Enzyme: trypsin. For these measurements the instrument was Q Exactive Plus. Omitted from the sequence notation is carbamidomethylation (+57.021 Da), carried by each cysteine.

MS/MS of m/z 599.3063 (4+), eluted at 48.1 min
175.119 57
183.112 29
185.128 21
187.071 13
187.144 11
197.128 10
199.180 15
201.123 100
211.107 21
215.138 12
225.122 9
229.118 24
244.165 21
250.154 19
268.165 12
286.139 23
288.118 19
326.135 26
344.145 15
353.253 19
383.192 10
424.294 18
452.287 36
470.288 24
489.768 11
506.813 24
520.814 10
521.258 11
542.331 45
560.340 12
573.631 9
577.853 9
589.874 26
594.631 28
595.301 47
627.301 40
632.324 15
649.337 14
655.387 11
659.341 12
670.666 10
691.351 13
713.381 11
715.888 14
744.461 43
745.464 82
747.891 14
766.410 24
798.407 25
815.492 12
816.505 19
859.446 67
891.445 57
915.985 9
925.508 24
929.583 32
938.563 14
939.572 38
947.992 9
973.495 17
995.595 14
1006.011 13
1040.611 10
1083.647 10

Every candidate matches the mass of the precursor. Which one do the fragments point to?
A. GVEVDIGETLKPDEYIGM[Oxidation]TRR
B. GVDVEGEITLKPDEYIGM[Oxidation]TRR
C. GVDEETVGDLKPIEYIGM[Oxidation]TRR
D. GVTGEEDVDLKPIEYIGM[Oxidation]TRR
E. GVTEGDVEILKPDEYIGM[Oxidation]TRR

A, GVEVDIGETLKPDEYIGM[Oxidation]TRR. Count of matched b and y ions: 12 for A, 8 for B, 2 for C, 2 for D and 5 for E.

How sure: 0.99
Peak identities: 175.119 (y1) | 286.139 (b3) | 288.118 (int. GET) | 326.135 (int. EVD-H2O) | 344.145 (int. EVD) | 521.258 (y8++) | 594.631 (y15+++) | 595.301 (b6-H2O) | 627.301 (y10++) | 632.324 (y16+++) | 670.666 (y17+++) | 691.351 (y11++) | 715.888 (y12-CH4SO++) | 747.891 (y12++) | 766.410 (y13-CH4SO++) | 798.407 (y13++) | 859.446 (y15-CH4SO++) | 891.445 (y15++) | 915.985 (y16-CH4SO++) | 947.992 (y16++)